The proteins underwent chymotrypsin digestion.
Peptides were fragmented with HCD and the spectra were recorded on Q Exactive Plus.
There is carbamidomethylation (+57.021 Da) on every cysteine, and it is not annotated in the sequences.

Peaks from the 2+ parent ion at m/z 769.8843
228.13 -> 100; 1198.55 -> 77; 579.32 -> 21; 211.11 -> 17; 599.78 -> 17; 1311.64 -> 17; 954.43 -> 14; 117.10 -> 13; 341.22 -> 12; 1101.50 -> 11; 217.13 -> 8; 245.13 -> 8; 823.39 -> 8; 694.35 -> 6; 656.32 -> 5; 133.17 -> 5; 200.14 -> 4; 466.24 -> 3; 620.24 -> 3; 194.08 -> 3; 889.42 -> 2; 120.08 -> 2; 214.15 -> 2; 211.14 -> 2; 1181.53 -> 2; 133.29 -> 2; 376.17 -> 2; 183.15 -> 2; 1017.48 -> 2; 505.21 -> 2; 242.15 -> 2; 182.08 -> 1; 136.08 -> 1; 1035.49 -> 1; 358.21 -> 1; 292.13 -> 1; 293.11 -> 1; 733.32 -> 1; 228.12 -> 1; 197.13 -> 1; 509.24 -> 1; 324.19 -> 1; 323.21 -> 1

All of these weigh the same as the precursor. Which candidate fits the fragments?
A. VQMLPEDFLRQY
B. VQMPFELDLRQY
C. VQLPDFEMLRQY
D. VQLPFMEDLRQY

Option D: VQLPFMEDLRQY.

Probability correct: 99%
Peak assignments: b2 = 228.13 | y9 = 1198.55 | y4 = 579.32 | b2-17 = 211.11 | y9^2+ = 599.78 | y10 = 1311.64 | y7 = 954.43 | b3 = 341.22 | y8 = 1101.50 | int(PF-28) = 217.13 | int(PF) = 245.13 | y6 = 823.39 | y5 = 694.35 | y10^2+ = 656.32 | a2 = 200.14 | y3 = 466.24 | int(PFMED) = 620.24 | imm. F = 120.08 | int(QL-28) = 214.15 | y9-17 = 1181.53 | int(PFM) = 376.17 | int(PFME) = 505.21 | int(QL) = 242.15 | y1 = 182.08 | imm. Y = 136.08 | int(LPF) = 358.21 | y2-18 = 292.13 | y2-17 = 293.11 | int(PFMEDL) = 733.32 | b3-17 = 324.19 | b3-18 = 323.21